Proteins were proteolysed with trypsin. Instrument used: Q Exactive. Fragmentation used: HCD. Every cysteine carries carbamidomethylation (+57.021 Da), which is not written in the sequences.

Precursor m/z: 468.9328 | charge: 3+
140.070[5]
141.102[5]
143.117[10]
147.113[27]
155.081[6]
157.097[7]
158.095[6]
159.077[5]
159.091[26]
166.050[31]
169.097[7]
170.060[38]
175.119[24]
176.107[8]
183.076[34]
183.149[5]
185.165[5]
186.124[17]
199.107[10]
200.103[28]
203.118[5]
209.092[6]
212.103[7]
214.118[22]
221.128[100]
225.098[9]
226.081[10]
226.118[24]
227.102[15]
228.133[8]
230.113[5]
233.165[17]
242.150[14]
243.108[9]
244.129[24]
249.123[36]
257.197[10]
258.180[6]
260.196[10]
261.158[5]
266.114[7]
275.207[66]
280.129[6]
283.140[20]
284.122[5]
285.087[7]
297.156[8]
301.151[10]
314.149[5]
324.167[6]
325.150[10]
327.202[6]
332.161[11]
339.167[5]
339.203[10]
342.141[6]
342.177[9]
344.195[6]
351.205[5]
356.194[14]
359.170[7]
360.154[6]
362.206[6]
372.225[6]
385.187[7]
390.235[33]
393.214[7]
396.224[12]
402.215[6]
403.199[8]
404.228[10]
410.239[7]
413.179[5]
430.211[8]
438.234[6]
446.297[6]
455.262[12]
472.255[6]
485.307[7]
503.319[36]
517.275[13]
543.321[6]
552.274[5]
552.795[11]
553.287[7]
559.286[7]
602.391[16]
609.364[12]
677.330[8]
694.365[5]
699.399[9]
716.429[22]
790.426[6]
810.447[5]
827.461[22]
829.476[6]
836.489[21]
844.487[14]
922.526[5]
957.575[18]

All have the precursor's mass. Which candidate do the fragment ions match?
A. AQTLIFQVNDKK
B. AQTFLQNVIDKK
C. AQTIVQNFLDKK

Answer: B, AQTFLQNVIDKK. Looking at matched b and y ions, we get 5 for A, 10 for B and 6 for C.

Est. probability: 0.99
Annotation: 147.113 y1 | 183.076 b2-NH3 | 200.103 b2 | 257.197 y2-H2O | 258.180 y2-NH3 | 275.207 y2 | 283.140 b3-H2O | 284.122 b3-NH3 | 301.151 b3 | 327.202 NVI internal | 342.177 QNV internal | 344.195 TFL-H2O internal | 356.194 LQN internal | 362.206 TFL internal | 372.225 y3-H2O | 390.235 y3 | 430.211 b4-H2O | 455.262 LQNV internal | 485.307 y4-H2O | 503.319 y4 | 602.391 y5 | 699.399 y6-NH3 | 716.429 y6 | 827.461 y7-NH3 | 844.487 y7 | 957.575 y8